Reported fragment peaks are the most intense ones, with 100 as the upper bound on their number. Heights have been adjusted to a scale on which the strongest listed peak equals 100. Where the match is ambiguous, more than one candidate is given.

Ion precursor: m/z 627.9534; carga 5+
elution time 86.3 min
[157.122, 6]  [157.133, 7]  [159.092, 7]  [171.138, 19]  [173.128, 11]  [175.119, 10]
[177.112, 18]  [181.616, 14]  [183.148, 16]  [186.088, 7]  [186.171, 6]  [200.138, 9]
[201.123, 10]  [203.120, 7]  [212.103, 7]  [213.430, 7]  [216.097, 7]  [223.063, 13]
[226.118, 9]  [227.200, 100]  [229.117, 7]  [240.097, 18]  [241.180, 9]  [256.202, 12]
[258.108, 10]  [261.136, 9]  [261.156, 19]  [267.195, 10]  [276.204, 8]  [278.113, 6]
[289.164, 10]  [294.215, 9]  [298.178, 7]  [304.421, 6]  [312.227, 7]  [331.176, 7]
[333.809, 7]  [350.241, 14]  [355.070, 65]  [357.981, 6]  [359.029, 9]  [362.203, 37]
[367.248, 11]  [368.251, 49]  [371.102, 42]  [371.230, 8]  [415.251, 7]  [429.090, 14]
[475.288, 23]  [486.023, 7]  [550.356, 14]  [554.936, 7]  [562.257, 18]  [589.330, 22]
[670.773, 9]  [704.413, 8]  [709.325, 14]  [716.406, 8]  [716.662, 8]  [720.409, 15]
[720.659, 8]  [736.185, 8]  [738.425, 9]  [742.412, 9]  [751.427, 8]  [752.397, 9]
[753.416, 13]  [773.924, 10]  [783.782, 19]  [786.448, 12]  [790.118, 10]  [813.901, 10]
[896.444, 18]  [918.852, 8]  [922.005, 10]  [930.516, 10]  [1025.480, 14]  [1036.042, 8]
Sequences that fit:
#1 EQPLKEITQLIHAIKVGLVEGSYNITNK | fairly high
Formula: C141H235N37O43; Precursor error: -1.1 ppm; Matched intensity: 19%; Cleavages seen: 10 of 27; Source protein: Translation initiation factor eIF2B subunit beta (eIF2Bbeta, O76863); Location: 3-30; Species: Drosophila melanogaster; Residues the ladder does not order: E1-Q2, P3-I11, H12-A13, I14-V19, G21-S22, N27-K28
Matched peaks: b2-H2O (240.097), b2 (258.108), y2 (261.156), y3 (362.203), y4 (475.288), y5 (589.330), b13-H2O 2+ (742.412), b13 2+ (751.427), y6 (752.397), y8 (896.444), y17 2+ (922.005), y9 (1025.480)

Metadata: Derived from Drosophila melanogaster. Ovaries lysed in SDS, acetone precipitated, urea denatured, reduced, alkylated, trypsin digested; biotinylated peptides enriched on streptavidin beads and eluted with acetonitrile/TFA; label-free LC-MS/MS on Orbitrap Eclipse. Sample conditions: material: ovary; genotype: transgenic Zucchini-TurboID; treatment: bait: Zucchini-TurboID; extract: streptavidin-enriched biotinylated peptides. Protease used: trypsin. Peptides were fragmented with HCD and the spectra were recorded on Orbitrap Eclipse.